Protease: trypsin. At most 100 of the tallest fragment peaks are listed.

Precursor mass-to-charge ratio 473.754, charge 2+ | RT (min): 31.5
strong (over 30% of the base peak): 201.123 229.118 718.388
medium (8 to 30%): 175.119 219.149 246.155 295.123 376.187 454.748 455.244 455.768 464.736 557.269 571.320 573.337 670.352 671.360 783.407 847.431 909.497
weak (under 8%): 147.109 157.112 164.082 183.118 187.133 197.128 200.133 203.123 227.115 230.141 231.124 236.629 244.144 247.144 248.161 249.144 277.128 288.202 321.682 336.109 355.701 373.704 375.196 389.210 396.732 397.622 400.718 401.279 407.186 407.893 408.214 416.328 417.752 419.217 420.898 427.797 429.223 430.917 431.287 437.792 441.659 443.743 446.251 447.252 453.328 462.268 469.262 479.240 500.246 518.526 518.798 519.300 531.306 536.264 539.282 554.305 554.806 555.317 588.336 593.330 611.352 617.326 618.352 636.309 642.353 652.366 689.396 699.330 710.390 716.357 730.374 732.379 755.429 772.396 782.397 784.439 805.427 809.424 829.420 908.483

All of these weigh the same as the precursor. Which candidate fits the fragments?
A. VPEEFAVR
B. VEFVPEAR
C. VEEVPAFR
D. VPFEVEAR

Answer B: VEFVPEAR. Matched b and y fragment ions: 4 for A, 9 for B, 5 for C and 6 for D.

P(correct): 99%
Fragment ions:
- y1, 175.119
- int VP, 197.128
- a2, 201.123
- int FV-CO, 219.149
- b2, 229.118
- y4++, 236.629
- y2, 246.155
- int FV, 247.144
- y3, 375.196
- b3, 376.187
- y5, 571.320
- y6, 718.388
- y7-H2O, 829.420
- y7, 847.431